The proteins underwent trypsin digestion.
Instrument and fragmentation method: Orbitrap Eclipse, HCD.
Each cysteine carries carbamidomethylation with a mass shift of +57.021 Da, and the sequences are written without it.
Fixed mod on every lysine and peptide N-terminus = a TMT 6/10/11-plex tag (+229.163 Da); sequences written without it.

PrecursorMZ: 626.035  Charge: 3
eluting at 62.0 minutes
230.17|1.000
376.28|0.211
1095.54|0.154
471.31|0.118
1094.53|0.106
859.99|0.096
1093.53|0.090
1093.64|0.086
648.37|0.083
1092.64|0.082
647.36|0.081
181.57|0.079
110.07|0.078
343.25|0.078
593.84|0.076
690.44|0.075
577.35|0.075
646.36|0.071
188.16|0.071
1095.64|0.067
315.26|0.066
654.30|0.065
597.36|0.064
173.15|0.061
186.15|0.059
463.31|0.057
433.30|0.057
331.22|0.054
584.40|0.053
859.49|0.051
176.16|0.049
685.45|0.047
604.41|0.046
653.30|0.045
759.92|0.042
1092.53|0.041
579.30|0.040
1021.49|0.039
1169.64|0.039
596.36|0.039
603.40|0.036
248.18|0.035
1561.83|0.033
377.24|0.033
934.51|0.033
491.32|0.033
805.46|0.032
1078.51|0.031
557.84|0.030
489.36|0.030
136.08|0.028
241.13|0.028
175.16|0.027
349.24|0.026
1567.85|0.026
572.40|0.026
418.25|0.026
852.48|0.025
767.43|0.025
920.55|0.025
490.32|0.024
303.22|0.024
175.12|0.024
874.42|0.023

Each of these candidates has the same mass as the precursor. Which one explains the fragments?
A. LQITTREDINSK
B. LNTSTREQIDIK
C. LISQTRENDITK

Option A.

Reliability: near certain
Marked peaks: {"tag ion": 230.17, "a1": 315.26, "b1": 343.25, "y1": 376.28, "y2": 463.31, "b2": 471.31, "y3": 577.35, "b3": 584.40, "b8^2": 593.84, "b4": 685.45, "y4": 690.44, "y11^2": 767.43, "y5": 805.46, "y6": 934.51, "b8-NH3": 1169.64}